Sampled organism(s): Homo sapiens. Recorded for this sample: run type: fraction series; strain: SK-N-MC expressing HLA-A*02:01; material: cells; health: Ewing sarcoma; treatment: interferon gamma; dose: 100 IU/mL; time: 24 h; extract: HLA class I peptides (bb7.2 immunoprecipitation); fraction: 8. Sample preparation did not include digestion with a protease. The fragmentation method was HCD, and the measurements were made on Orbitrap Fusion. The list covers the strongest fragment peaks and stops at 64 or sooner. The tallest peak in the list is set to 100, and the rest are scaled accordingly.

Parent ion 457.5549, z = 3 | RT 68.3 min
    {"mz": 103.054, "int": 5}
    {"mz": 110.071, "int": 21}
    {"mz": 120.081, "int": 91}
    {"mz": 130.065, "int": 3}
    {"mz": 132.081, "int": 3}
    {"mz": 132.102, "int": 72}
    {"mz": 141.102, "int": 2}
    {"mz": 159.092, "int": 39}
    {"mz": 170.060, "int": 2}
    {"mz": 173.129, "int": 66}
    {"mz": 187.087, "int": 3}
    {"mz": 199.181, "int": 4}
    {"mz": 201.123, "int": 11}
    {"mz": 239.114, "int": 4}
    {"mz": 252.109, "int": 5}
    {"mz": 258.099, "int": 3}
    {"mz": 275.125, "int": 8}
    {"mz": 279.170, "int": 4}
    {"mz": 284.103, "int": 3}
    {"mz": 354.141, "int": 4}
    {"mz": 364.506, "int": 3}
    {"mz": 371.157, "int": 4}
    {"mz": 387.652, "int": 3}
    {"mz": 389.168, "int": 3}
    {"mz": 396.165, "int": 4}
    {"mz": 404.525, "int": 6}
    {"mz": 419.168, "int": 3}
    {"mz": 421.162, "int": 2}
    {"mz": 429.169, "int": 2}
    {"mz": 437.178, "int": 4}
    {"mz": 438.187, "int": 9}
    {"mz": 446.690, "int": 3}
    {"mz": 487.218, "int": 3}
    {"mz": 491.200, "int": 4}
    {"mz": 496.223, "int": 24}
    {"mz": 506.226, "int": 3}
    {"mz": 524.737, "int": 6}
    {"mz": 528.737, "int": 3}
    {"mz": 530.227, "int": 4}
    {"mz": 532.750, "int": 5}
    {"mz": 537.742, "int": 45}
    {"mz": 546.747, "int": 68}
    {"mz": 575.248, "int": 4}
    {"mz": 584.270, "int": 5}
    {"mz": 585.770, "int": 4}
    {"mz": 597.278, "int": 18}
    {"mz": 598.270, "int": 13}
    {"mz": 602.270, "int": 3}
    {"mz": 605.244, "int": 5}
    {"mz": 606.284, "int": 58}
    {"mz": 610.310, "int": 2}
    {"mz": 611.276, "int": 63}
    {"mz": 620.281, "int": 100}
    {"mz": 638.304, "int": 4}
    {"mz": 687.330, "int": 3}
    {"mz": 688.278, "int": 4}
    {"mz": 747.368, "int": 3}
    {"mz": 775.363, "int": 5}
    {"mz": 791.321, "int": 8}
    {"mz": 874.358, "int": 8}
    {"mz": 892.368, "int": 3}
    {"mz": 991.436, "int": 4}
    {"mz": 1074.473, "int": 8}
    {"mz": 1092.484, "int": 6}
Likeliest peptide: SLWNHHTDTFL (very high)
Molecular formula: C63H87N17O18; Mass error: +1.0 ppm; Matched intensity: 76%; Bond coverage: 6 of 10; Protein: Importin-11 (IPO11, Q9UI26); Protein positions: 183-193; Species: Homo sapiens
Fragment ions: {"H immonium": 110.071, "F immonium": 120.081, "y1": 132.102, "W immonium": 159.092, "a2": 173.129, "b2": 201.123, "int(HT)": 239.114, "int(NH)": 252.109, "int(HH)": 275.125, "y2": 279.170, "int(HTD)": 354.141, "int(NHH)": 389.168, "int(WNH)": 438.187, "b8-H2O²⁺": 487.218, "int(HHTD)": 491.200, "b8²⁺": 496.223, "b9-H2O²⁺": 537.742, "b9²⁺": 546.747, "int(WNHH)": 575.248, "y9²⁺": 585.770, "a5": 610.310, "b10-H2O²⁺": 611.276, "b10²⁺": 620.281, "b5": 638.304, "a6": 747.368, "b6": 775.363, "b8": 991.436, "b9-H2O": 1074.473, "b9": 1092.484}